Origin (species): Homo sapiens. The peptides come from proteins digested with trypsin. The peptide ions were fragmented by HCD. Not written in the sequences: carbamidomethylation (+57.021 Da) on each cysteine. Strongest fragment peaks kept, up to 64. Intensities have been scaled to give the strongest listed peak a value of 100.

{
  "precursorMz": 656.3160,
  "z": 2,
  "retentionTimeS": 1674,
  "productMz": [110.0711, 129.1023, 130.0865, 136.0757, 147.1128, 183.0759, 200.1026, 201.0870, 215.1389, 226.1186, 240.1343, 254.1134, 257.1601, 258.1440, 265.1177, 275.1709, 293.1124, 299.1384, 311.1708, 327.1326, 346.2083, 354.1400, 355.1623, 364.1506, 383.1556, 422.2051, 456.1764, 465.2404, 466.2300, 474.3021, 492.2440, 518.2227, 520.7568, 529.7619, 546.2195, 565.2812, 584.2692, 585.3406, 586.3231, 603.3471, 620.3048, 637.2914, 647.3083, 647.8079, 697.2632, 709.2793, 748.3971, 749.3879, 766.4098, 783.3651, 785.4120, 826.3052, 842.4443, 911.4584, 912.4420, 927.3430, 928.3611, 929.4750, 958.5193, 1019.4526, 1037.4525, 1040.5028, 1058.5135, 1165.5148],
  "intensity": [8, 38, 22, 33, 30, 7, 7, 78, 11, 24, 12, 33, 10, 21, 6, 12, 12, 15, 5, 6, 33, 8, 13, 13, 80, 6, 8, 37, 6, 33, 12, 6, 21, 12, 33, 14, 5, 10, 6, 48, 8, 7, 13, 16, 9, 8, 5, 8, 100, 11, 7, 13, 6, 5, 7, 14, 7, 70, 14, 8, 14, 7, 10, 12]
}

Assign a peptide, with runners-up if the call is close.
(pyro)-QAAEYYEKAQK [0.99]

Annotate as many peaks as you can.
147.1128 [y1], 275.1709 [y2], 346.2083 [y3], 474.3021 [y4], 603.3471 [y5], 766.4098 [y6], 929.4750 [y7], 465.2404 [y7++], 1058.5135 [y8], 529.7619 [y8++], 565.2812 [y9++], 183.0759 [b2], 254.1134 [b3], 383.1556 [b4], 546.2195 [b5], 709.2793 [b6], 1037.4525 [b9], 1165.5148 [b10], 129.1023 [y1-H2O], 130.0865 [y1-NH3], 257.1601 [y2-H2O], 258.1440 [y2-NH3], 585.3406 [y5-H2O], 586.3231 [y5-NH3], 748.3971 [y6-H2O], 749.3879 [y6-NH3], 911.4584 [y7-H2O], 912.4420 [y7-NH3], 1040.5028 [y8-H2O], 520.7568 [y8-H2O++], 1019.4526 [b9-H2O], 226.1186 [a3], 355.1623 [a4], 518.2227 [a5], 647.3083 [parent-H2O++], 200.1026 [internal-AQ], 201.0870 [internal-AE], 265.1177 [internal-EY-CO], 293.1124 [internal-EY], 299.1384 [internal-YY-CO], 327.1326 [internal-YY], 364.1506 [internal-AEY], 456.1764 [internal-EYY], 492.2440 [internal-YEKA], 584.2692 [internal-YYEK], 136.0757 [Imm-Y], 647.8079 [parent-H2O++ M+1]

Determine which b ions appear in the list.
b2, b3, b4, b5, b6, b9 and b10.

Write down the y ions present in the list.
y1, y2, y3, y4, y5, y6, y7, y8 and y9.